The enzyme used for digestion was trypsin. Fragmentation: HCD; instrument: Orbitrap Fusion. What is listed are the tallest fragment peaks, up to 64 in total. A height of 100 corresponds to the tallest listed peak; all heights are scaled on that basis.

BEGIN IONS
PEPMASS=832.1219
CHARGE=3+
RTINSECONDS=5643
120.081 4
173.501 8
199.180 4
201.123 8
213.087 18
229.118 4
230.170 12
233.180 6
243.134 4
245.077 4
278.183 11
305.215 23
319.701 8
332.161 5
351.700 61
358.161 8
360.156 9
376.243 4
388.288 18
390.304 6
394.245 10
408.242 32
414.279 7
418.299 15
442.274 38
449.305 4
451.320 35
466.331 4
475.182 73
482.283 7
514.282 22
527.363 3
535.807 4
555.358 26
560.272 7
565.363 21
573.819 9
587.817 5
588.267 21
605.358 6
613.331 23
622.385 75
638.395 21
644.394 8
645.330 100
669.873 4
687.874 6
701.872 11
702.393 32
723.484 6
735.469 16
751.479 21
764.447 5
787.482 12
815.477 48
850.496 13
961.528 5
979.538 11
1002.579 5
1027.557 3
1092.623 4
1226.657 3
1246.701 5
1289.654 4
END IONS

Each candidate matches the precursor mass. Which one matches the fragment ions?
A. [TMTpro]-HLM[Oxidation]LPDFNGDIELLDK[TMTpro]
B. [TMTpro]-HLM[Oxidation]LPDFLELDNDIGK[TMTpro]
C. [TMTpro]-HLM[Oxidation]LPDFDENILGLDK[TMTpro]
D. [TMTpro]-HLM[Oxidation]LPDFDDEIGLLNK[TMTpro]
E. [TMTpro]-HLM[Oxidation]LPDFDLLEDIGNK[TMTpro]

Select E ([TMTpro]-HLM[Oxidation]LPDFDLLEDIGNK[TMTpro]). Per candidate, the matched b and y ions number 11 for A, 12 for B, 13 for C, 14 for D and 20 for E.

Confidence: 0.99
Identified fragments:
m/z 120.081: imm(F)
m/z 201.123: int DL-CO
m/z 213.087: int PD
m/z 229.118: int DL
m/z 243.134: int LE
m/z 245.077: int ED
m/z 278.183: b2^2
m/z 305.215: cleaved tag
m/z 351.700: b3^2
m/z 358.161: int LED
m/z 360.156: int PDF
m/z 408.242: b4^2
m/z 414.279: a1
m/z 442.274: b1
m/z 451.320: y1
m/z 475.182: int PDFD
m/z 514.282: b6^2
m/z 527.363: a2
m/z 555.358: b2
m/z 565.363: y2
m/z 587.817: b7^2
m/z 588.267: int PDFDL
m/z 605.358: y3-NH3
m/z 622.385: y3
m/z 638.395: b3-CH4SO
m/z 645.330: b8^2
m/z 701.872: b9^2
m/z 702.393: b3
m/z 735.469: y4
m/z 751.479: b4-CH4SO
m/z 787.482: a4
m/z 815.477: b4
m/z 850.496: y5
m/z 961.528: y6-H2O
m/z 979.538: y6
m/z 1027.557: b6
m/z 1092.623: y7
m/z 1289.654: b8